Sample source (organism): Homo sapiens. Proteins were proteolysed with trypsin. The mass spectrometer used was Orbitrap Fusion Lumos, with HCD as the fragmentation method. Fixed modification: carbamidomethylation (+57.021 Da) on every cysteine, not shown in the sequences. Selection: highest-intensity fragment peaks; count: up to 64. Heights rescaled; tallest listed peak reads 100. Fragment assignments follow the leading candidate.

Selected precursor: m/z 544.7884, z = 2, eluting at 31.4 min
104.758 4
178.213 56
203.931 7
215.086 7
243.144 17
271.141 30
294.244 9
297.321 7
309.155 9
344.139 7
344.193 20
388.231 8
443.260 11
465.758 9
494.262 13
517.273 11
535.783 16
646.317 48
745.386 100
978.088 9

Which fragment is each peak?
y3 +VNR 388.231 | y4 +E 517.273 | y5 +E 646.317 | y6 +V 745.386 | y7++ +K[+114.0429] 494.262 | b2 +TK[+114.0429] 344.193 | b3 +V 443.260 | precursor-H2O++ 535.783

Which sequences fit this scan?
TK[+114.0429]VEEVNR
Probability correct: 99%

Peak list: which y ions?
y3, y4, y5, y6 and y7.

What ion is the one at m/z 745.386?
The m/z 745.386 peak is y6, meaning the last 6 residues (VEEVNR), charge 1+.

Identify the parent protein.
FYVE and coiled-coil domain-containing protein 1 (FYCO1, Q9BQS8), residues 415 to 422.

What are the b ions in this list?
b2 and b3.